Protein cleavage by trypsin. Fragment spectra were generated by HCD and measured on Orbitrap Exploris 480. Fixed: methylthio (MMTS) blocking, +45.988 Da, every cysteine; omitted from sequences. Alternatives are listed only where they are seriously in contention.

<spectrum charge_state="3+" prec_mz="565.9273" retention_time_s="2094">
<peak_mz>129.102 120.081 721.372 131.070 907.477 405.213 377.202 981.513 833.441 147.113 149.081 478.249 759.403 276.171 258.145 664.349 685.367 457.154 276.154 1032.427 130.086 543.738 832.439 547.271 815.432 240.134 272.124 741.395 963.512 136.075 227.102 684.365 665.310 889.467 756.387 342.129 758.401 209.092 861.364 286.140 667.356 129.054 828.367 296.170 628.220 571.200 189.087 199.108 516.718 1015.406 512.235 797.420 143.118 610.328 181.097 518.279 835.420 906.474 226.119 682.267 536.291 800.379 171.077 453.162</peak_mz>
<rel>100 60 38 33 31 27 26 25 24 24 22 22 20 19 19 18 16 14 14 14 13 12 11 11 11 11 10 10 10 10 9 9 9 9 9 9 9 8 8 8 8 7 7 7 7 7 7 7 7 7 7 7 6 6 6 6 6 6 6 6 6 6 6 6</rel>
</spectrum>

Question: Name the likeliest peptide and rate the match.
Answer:
#1 FKEPEDDNGVSTTEK [0.99]

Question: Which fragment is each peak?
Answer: 120.081 is immonium F, 129.102 is y1-H2O+, 130.086 is y1-NH3+, 147.113 is y1+, 258.145 is y2-H2O+, 276.154 is y2+, 276.171 is b2+, 342.129 is int PED, 377.202 is y3+, 405.213 is b3+, 457.154 is int PEDD, 478.249 is y4+, 516.718 is b9++, 547.271 is y5-H2O+, 571.200 is int PEDDN, 628.220 is int PEDDNG, 664.349 is y6+, 721.372 is y7+, 835.420 is y8+, 861.364 is b7+, 1015.406 is b9-NH3+, 1032.427 is b9+

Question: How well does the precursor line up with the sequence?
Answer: -2.0 ppm, based on a calculated m/z of 565.9285.

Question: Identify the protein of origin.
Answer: Putative rRNA methyltransferase (AXG93_1774s1070, A0A176W1Q6), residues 584 to 598.

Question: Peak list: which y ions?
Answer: y1, y2, y3, y4, y6, y7 and y8.